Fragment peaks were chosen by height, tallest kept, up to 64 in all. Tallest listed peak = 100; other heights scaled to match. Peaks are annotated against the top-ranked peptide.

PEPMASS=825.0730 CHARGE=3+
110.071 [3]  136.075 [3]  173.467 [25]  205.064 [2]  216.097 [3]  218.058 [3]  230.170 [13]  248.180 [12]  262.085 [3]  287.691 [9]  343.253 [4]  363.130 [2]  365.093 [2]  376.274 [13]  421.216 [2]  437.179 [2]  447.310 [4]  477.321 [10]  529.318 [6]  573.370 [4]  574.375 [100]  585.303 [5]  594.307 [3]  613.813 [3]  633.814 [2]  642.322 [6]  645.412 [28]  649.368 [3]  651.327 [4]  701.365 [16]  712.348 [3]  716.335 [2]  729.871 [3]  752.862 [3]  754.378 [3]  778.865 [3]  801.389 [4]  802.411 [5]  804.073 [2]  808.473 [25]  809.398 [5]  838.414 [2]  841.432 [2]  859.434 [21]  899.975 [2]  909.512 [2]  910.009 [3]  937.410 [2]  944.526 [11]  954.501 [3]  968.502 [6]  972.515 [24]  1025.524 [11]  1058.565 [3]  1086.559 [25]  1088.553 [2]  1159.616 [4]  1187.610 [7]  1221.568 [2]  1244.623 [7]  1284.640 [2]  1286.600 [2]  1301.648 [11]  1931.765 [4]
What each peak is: 136.08 = imm. Y; 205.06 = int. GM[+15.9949]; 216.10 = int. NT; 218.06 = int. GC[+57.0215]; 230.17 = whole tag; 262.09 = int. GGM[+15.9949]; 287.69 = y3^2; 343.25 = b1; 363.13 = int. TGGM[+15.9949]; 365.09 = int. M[+15.9949]GC[+57.0215]; 376.27 = y1; 477.32 = y2; 529.32 = b3; 574.38 = y3; 645.41 = y4; 701.37 = b5; 802.41 = b6; 808.47 = y5; 859.43 = b7; 944.53 = a8; 954.50 = b8-H2O; 968.50 = y6; 972.52 = b8; 1025.52 = y7; 1058.57 = a9; 1086.56 = b9; 1159.62 = a10; 1187.61 = b10; 1244.62 = b11; 1286.60 = y10; 1301.65 = b12
Likeliest peptide: [+229.1629]-IGEGDTGLNTGGM[+15.9949]GC[+57.0215]YAPTK[+229.1629]
Reliability: 99%
Modified residues: a TMT 6/10/11-plex tag on the N-terminus, oxidation on M13, carbamidomethylation on C15 and a TMT 6/10/11-plex tag on K20
Chemical formula: C98[13C]8H171N25[15N]2O36S2
Bond coverage: 17 of 19
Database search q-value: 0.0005
Protein's organism: Chaetomium thermophilum
Observed mass: 2472.197 Da
Stretches of unproven order: G2-E3, G4-D5

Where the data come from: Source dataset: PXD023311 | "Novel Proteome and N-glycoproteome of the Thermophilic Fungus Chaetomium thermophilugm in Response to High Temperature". Derived from Thermochaetoides thermophila. Recorded for this sample: strain: CGMCC 3.17990; material: mycelium; medium: CCM medium; time: 3 days growth; temperature: 30, 50 and 55 °C mixed in one TMT set; fraction: 16. Digestion of the proteins employed trypsin. Fragment spectra were generated by HCD and measured on Q Exactive Plus.